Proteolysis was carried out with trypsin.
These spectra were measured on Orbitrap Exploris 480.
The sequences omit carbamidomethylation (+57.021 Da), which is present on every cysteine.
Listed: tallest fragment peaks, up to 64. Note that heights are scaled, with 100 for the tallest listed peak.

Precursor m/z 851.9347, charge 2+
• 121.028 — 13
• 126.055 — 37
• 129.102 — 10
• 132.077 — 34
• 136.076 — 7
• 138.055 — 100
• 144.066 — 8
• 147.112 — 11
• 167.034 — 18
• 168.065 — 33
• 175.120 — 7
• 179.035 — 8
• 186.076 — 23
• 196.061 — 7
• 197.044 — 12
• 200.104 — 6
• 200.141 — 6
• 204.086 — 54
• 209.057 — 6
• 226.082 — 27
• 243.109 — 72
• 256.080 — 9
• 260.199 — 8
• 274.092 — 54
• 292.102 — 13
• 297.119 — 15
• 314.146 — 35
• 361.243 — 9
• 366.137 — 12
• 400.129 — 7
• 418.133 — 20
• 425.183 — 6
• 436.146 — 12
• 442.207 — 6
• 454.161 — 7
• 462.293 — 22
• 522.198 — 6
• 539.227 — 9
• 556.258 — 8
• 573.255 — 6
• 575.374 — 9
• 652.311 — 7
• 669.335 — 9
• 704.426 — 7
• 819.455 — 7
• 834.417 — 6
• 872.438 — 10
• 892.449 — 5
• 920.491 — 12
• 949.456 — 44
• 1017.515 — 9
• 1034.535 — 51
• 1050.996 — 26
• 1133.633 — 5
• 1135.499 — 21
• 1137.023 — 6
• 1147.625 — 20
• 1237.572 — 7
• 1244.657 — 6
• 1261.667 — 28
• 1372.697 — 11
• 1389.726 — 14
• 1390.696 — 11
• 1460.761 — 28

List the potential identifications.
NQAQNINTDEITTLK
Probability correct: 99%
Alternative assignments: nothing close

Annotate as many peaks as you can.
y1 147.112, y2 260.199, y3 361.243, y4 462.293, y5 575.374, y6 704.426, y7 819.455, y8 920.491, y9 1034.535, y10 1147.625, y11 1261.667, y12 1389.726, y13 1460.761, b2 243.109, b3 314.146, b4 442.207, b5 556.258, b6 669.335, y1-18 129.102, y9-17 1017.515, y11-17 1244.657, y12-17 1372.697, b2-17 226.082, b3-17 297.119, b4-17 425.183, b5-17 539.227, b6-17 652.311

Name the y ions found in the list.
y1, y2, y3, y4, y5, y6, y7, y8, y9, y10, y11, y12 and y13.

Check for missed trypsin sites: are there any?
No missed cleavages.

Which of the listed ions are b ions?
b2, b3, b4, b5 and b6.